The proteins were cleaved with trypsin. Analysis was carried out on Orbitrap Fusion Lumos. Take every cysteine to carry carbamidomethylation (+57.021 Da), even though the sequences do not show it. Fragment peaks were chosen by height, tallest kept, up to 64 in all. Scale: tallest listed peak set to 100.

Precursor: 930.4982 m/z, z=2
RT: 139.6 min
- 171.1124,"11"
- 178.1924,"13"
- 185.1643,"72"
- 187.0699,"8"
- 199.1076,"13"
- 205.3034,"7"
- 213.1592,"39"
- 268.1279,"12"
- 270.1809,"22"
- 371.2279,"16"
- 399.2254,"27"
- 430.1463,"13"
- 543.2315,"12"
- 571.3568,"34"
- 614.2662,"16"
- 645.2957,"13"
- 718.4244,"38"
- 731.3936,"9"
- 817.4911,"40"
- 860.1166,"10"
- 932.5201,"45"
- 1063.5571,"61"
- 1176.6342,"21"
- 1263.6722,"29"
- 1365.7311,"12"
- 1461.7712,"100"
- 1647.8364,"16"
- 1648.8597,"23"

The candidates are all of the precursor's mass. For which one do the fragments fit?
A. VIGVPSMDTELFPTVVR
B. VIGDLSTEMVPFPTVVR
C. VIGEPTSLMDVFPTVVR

C, i.e. VIGEPTSLMDVFPTVVR. b and y ions matched in the spectrum: 6 for A, 5 for B and 13 for C.

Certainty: confident, 99%
Fragment matches: 171.1124 int(IG), 185.1643 a2, 187.0699 int(GE), 199.1076 int(PT), 213.1592 b2, 270.1809 b3, 371.2279 a4, 399.2254 b4, 571.3568 y5, 718.4244 y6, 731.3936 y13^2+, 817.4911 y7, 932.5201 y8, 1063.5571 y9, 1176.6342 y10, 1263.6722 y11, 1461.7712 y13, 1647.8364 y15